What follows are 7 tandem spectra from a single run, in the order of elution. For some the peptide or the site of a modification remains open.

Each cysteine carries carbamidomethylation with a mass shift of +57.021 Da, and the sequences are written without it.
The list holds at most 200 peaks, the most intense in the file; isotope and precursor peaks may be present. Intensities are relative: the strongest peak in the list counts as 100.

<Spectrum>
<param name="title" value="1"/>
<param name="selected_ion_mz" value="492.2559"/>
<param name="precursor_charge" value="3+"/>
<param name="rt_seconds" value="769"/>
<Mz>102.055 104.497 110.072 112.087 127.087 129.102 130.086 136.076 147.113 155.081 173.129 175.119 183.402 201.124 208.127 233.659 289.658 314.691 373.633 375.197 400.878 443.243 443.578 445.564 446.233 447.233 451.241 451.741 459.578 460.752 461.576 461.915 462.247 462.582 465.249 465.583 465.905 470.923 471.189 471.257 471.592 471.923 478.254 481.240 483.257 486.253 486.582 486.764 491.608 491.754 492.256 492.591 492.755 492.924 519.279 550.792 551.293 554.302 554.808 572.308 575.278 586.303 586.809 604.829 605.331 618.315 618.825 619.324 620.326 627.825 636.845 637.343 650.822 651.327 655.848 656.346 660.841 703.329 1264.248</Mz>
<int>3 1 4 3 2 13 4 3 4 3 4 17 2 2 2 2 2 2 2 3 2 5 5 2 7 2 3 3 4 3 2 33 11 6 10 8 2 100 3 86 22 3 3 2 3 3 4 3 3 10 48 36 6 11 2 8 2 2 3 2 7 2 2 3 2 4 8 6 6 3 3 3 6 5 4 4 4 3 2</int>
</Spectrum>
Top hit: M[+15.9949]ARQRLQEAAER
Posterior probability: 95%
Modifications: oxidation on M1
Bonds covered: 8 of 11
Ions assigned: 470.923 p-CH4SO+++, 471.257 p-CH4SO+++ 13C, 492.256 p+++, 492.591 p+++ 13C, 471.592 p-CH4SO+++ 13C2, 175.119 y(1), 492.924 p+++ 13C2, 550.792 b(9)++, 446.233 y(4), 575.278 y(5), 650.822 b(11)++, 620.326 y(10)-NH3++, 443.578 y(11)+++ 13C, 443.243 y(11)+++, 651.327 b(11)++ 13C, 486.582 p-NH3+++, 656.346 y(11)-NH3++ 13C, 655.848 y(11)-NH3++, 703.329 y(6), 375.197 y(3), 471.923 p-CH4SO+++ 13C3, 102.055 immonium E, 112.087 immonium R-NH3, 486.764 y(8)++, 155.081 b(2)-CH4SO, 486.253 p-H2O+++, 478.254 y(8)-NH3++, 586.303 b(10)++, 551.293 b(9)++ 13C, 586.809 b(10)++ 13C, 447.233 y(4) 13C

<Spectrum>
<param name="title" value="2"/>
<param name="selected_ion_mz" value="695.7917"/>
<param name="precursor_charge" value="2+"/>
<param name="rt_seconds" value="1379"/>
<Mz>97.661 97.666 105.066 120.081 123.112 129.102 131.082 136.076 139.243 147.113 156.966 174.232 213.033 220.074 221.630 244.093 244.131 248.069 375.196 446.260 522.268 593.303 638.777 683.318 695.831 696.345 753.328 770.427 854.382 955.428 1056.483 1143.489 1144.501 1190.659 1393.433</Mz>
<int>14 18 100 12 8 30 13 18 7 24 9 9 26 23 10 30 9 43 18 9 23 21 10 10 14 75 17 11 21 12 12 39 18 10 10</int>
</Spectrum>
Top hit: SCSTTTCAFNNK
Posterior probability: 99%
Modifications: only the fixed ones
Bonds covered: 9 of 11
Ions assigned: 248.069 b(2), 1143.489 y(10), 129.102 y(1)-H2O, 147.113 y(1), 220.074 a(2), 522.268 y(4), 854.382 y(7), 593.303 y(5), 1144.501 y(10) 13C, 375.196 y(3), 753.328 y(6), 955.428 y(8), 1056.483 y(9), 120.081 immonium F, 244.131 y(2)-NH3

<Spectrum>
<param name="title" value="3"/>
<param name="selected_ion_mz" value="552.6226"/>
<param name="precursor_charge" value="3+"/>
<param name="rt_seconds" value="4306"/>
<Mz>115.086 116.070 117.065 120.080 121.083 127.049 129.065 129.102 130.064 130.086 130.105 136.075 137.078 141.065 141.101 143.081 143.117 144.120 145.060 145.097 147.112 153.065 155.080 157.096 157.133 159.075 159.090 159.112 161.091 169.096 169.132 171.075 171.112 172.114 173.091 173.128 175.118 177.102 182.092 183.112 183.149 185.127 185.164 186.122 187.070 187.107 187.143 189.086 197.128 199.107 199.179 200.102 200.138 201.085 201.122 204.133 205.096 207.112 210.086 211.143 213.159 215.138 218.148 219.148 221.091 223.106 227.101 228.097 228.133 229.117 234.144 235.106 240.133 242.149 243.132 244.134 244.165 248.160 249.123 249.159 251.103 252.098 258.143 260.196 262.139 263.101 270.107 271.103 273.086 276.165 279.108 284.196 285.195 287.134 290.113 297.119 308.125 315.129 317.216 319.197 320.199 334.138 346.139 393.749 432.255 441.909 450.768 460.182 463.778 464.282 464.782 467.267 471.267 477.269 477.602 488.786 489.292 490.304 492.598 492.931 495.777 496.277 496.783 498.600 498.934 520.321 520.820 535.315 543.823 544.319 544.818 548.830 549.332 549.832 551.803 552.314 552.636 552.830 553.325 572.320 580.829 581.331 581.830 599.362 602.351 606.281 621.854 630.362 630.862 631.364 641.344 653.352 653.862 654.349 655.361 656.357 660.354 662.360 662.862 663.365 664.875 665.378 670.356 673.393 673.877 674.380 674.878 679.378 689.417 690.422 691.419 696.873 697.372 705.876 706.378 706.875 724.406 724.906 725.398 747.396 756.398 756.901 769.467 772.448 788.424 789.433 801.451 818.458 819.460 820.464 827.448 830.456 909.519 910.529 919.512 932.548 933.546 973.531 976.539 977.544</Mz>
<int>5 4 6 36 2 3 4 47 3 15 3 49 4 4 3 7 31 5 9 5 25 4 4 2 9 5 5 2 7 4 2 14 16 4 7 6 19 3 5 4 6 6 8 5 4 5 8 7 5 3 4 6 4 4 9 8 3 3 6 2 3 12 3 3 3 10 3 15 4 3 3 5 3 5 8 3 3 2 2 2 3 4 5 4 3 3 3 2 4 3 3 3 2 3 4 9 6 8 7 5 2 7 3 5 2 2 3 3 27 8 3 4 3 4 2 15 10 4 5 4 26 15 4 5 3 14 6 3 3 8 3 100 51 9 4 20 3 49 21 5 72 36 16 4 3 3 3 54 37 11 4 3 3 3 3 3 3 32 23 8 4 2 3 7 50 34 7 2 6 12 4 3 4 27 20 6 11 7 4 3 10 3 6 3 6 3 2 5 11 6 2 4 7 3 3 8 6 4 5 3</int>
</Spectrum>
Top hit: GSTSYGIGM[+15.9949]GLARITR
Posterior probability: 98%
Modifications: oxidation on M9
Bonds covered: 9 of 15
Ions assigned: 548.830 y(11)-CH4SO++, 580.829 y(11)++, 630.362 y(12)-CH4SO++, 549.332 y(11)-CH4SO++ 13C, 673.877 y(13)-CH4SO++, 136.075 immonium Y, 630.862 y(12)-CH4SO++ 13C, 581.331 y(11)++ 13C, 674.380 y(13)-CH4SO++ 13C, 662.360 y(12)++, 705.876 y(13)++, 463.778 y(9)-CH4SO++, 495.777 y(9)++, 662.862 y(12)++ 13C, 706.378 y(13)++ 13C, 175.118 y(1), 581.830 y(11)++ 13C2, 496.277 y(9)++ 13C, 228.097 b(3)-H2O, 724.406 y(14)-CH4SO++, 631.364 y(12)-CH4SO++ 13C2, 756.398 y(14)++, 549.832 y(11)-CH4SO++ 13C2, 145.060 b(2), 663.365 y(12)++ 13C2, 315.129 b(4)-H2O, 464.282 y(9)-CH4SO++ 13C, 674.878 y(13)-CH4SO++ 13C2, 724.906 y(14)-CH4SO++ 13C, 706.875 y(13)++ 13C2, 769.467 y(7)-NH3, 308.125 int(SYG), 117.065 a(2), 186.122 y(3)-H2O++, 242.149 int(GLA), 572.320 y(11)-NH3++, 393.749 y(7)++, 228.133 int(GIG), 697.372 y(13)-H2O++ 13C, 599.362 y(5)-NH3, 137.078 immonium Y 13C, 496.783 y(9)++ 13C2, 290.113 int(SYG-H2O), 467.267 y(8)++, 747.396 y(14)-H2O++, 276.165 y(2), 127.049 b(2)-H2O, 696.873 y(13)-H2O++, 653.352 y(12)-H2O++, 756.901 y(14)++ 13C, 464.782 y(9)-CH4SO++ 13C2

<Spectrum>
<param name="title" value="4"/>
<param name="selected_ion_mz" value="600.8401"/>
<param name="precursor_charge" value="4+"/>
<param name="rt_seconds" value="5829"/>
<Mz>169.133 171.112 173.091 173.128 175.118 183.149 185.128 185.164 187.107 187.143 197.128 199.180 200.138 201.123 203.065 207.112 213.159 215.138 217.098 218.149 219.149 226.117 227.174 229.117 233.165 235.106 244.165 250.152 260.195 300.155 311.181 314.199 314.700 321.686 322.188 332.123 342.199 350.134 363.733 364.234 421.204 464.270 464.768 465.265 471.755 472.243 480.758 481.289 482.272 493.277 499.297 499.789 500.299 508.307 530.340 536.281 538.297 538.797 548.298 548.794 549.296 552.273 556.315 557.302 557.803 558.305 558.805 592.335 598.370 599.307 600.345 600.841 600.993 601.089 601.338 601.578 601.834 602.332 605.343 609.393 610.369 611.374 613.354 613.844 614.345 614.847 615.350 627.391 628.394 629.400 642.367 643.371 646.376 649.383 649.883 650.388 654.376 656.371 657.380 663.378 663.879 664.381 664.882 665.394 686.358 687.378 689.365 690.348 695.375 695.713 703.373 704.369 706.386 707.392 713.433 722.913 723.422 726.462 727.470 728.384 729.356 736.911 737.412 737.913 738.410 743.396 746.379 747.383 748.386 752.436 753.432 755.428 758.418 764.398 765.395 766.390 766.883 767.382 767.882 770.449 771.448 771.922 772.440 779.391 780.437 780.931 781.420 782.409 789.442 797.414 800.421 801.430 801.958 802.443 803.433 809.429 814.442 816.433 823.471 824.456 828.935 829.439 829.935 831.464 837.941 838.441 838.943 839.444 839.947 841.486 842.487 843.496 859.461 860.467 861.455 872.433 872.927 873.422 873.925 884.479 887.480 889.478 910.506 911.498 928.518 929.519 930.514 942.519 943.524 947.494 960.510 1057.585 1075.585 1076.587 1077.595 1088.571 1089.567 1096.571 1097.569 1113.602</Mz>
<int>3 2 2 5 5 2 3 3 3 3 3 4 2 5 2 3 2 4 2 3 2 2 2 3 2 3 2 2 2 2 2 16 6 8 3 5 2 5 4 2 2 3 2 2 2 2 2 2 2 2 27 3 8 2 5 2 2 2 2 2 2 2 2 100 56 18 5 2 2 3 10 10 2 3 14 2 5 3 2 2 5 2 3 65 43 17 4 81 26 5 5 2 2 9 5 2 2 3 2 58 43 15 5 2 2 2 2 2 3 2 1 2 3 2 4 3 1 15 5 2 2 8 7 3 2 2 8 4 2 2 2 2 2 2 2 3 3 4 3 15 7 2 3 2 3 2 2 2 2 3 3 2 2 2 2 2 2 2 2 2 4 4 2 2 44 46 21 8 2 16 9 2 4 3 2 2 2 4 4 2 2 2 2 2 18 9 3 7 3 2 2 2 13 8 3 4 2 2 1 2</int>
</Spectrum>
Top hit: not identified

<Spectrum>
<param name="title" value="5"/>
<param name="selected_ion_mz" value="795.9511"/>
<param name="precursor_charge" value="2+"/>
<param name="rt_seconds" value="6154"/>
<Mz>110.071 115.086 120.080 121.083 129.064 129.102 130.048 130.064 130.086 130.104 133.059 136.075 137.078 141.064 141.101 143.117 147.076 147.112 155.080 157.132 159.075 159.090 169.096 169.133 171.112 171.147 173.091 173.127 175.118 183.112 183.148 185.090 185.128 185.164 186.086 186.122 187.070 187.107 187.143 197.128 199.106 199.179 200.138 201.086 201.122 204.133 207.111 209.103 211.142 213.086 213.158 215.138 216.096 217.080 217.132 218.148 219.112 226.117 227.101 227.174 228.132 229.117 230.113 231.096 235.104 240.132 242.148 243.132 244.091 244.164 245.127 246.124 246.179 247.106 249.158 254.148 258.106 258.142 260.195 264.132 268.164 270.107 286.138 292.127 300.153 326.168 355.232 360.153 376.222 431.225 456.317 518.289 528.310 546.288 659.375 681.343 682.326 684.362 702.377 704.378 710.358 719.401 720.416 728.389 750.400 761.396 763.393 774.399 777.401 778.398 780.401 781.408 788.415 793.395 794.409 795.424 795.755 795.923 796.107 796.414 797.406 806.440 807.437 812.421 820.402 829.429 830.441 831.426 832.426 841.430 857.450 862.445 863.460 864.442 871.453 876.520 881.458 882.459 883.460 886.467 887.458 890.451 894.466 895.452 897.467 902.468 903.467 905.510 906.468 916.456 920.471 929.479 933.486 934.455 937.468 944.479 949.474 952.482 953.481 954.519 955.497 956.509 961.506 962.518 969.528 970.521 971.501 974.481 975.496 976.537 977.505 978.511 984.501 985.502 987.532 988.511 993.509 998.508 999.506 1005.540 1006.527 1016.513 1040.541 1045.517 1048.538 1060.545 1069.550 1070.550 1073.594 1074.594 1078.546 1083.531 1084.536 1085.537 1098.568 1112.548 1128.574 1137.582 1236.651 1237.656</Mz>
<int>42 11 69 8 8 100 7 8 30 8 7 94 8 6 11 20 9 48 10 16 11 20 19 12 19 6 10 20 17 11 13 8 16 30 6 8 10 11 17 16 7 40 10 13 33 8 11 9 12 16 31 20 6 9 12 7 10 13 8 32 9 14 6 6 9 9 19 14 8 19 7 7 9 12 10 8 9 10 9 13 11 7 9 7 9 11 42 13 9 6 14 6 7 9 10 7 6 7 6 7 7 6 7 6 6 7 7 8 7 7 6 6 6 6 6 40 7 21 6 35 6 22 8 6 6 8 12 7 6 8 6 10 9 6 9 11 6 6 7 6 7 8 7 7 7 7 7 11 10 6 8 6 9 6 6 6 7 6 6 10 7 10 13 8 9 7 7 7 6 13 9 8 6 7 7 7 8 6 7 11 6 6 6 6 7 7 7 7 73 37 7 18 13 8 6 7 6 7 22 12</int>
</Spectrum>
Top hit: ILQYPAVFLSSQPK
Posterior probability: 98%
Modifications: none
Bonds covered: 10 of 13
Ions assigned: 129.102 y(1)-H2O, 136.075 immonium Y, 1073.594 y(10), 120.080 immonium F, 147.112 y(1), 355.232 b(3), 199.179 a(2), 1074.594 y(10) 13C, 227.174 b(2), 130.086 y(1)-NH3, 806.440 y(7), 1236.651 y(11), 244.164 y(2), 976.537 y(9), 1237.656 y(11) 13C, 268.164 int(PAV), 905.510 y(8), 659.375 y(6), 546.288 y(5), 121.083 immonium F 13C, 807.437 y(7) 13C, 137.078 immonium Y 13C, 788.415 y(7)-H2O, 431.225 int(YPAV), 518.289 b(4)

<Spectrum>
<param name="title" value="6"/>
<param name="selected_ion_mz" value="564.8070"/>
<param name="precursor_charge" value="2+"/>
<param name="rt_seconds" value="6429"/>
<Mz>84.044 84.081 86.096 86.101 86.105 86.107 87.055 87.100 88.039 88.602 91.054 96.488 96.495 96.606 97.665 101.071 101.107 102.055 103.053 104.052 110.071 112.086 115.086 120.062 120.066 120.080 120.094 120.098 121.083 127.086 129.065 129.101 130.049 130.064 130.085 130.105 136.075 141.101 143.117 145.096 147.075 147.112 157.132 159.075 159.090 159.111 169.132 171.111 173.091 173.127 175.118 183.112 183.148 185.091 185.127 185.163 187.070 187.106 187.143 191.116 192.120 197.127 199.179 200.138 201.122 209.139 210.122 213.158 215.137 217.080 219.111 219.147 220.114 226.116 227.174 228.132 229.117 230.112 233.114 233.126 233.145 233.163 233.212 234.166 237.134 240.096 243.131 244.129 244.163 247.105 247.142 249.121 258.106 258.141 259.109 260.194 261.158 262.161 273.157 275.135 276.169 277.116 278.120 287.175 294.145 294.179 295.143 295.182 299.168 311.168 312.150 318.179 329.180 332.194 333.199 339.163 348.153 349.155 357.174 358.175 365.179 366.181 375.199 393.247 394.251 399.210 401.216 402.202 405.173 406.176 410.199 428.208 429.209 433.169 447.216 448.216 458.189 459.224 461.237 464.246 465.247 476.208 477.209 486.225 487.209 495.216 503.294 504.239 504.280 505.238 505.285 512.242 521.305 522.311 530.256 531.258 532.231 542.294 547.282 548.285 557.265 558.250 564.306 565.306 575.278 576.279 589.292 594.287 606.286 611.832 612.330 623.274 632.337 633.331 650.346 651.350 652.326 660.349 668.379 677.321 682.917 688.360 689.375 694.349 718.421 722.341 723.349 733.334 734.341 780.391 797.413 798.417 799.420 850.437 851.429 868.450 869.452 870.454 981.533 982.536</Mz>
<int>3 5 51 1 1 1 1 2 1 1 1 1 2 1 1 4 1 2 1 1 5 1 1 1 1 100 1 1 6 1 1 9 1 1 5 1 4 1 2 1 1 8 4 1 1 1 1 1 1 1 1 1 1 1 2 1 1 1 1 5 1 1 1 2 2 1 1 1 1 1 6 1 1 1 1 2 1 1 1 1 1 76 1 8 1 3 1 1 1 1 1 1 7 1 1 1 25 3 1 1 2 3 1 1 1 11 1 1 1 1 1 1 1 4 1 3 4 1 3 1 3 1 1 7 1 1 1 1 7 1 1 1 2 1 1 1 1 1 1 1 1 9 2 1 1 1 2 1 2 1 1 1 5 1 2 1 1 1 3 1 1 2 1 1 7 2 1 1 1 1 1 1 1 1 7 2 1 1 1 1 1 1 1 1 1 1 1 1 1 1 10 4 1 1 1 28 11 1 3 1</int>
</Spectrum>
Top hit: FLAFEQVFK
Posterior probability: 99%
Modifications: none
Bonds covered: 8 of 8
Ions assigned: 120.080 immonium F, 233.163 a(2), 86.096 immonium L/I, 868.450 y(7), 261.158 b(2), 294.179 y(2), 869.452 y(7) 13C, 797.413 y(6), 129.101 y(1)-H2O, 476.208 int(AFEQ), 147.112 y(1), 234.166 a(2) 13C, 258.106 int(EQ), 393.247 y(3), 405.173 int(FEQ), 650.346 y(5), 219.111 int(AF), 121.083 immonium F 13C, 84.081 immonium K-NH3, 191.116 int(AF-CO), 521.305 y(4), 130.085 y(1)-NH3, 348.153 int(AFE), 332.194 b(3), 157.132 int(LA-CO), 101.071 immonium Q, 798.417 y(6) 13C, 277.116 int(FE), 981.533 y(8), 240.096 int(EQ-H2O), 84.044 immonium E-H2O, 262.161 b(2) 13C, 339.163 int(EQV-H2O), 357.174 int(EQV), 185.127 int(LA), 228.132 int(QV), 102.055 immonium E, 504.280 y(4)-NH3, 503.294 y(4)-H2O, 651.350 y(5) 13C, 276.169 y(2)-H2O, 477.209 int(AFEQ) 13C, 200.138 int(QV-CO), 632.337 y(5)-H2O, 504.239 int(FEQV), 982.536 y(8) 13C, 295.182 y(2) 13C, 406.176 int(FEQ) 13C, 394.251 y(3) 13C, 870.454 y(7) 13C2, 522.311 y(4) 13C, 247.142 int(VF), 249.121 int(FE-CO), 399.210 y(6)++, 358.175 int(EQV) 13C, 219.147 int(VF-CO), 375.199 int(QVF), 851.429 y(7)-NH3, 349.155 int(AFE) 13C, 259.109 int(EQ) 13C, 461.237 int(LAFE), 101.107 immonium K, 333.199 b(3) 13C, 505.285 y(4)-NH3 13C, 220.114 int(AF) 13C, 850.437 y(7)-H2O, 192.120 int(AF-CO) 13C, 278.120 int(FE) 13C, 505.238 int(FEQV) 13C, 780.391 y(6)-NH3, 230.112 int(EQ-CO), 799.420 y(6) 13C2

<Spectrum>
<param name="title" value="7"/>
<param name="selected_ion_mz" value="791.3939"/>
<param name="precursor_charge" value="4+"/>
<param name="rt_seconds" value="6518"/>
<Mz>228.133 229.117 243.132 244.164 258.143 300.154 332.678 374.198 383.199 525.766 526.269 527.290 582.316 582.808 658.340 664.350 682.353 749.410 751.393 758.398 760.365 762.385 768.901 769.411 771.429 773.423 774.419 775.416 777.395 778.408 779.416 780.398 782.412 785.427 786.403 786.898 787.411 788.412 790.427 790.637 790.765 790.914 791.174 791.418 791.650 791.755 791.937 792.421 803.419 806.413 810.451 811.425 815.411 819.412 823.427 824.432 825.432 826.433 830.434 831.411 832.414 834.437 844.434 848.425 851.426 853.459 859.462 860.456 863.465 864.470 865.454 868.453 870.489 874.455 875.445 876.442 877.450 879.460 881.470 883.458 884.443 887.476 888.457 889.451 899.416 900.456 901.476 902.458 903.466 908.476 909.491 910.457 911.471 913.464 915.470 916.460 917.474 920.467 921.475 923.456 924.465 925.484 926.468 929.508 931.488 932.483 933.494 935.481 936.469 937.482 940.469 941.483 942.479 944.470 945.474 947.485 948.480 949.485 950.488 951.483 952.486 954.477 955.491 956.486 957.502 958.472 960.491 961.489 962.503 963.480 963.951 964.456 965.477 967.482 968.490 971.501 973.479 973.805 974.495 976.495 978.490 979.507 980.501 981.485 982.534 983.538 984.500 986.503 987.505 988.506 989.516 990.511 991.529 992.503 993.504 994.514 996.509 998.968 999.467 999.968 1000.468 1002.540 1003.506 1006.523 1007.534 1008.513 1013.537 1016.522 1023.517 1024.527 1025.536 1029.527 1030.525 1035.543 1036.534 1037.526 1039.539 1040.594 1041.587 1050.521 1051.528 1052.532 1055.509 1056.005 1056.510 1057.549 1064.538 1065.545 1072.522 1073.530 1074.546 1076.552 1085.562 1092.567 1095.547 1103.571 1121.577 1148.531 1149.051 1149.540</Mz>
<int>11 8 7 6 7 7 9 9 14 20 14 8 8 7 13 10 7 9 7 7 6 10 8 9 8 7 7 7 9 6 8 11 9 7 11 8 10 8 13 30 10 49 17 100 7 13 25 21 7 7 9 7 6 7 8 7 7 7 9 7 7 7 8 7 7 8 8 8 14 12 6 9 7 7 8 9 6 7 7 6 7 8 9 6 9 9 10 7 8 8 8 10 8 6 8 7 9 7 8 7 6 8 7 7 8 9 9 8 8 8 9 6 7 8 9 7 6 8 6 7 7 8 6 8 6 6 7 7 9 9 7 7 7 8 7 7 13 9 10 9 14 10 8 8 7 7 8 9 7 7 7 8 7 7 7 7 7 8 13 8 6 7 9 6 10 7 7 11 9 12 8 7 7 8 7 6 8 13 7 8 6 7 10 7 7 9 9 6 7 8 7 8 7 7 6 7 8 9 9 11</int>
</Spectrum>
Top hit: unknown

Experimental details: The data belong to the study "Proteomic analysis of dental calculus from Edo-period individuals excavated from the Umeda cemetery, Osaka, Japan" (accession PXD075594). Palaeoproteomic analysis of dental calculus from premodern commoners buried in an urban cemetery, used to identify dietary proteins and assess the accessibility of food items. Calculus from each individual was extracted separately, and EDTA and pellet fractions were analysed by LC-MS/MS alongside bone collagen stable isotope analysis. Calculus (<10 mg) decalcified with EDTA (Tryps-IN protocol); EDTA supernatant and washed pellet fractions digested with trypsin and Lys-C, C18 StageTip cleanup; LC-MS/MS on Orbitrap Q Exactive Plus. Sample details: organism: Homo sapiens; material: dental calculus (archaeological). Cleavage enzyme: trypsin. Tandem mass spectra were obtained on Q Exactive Plus by means of HCD fragmentation.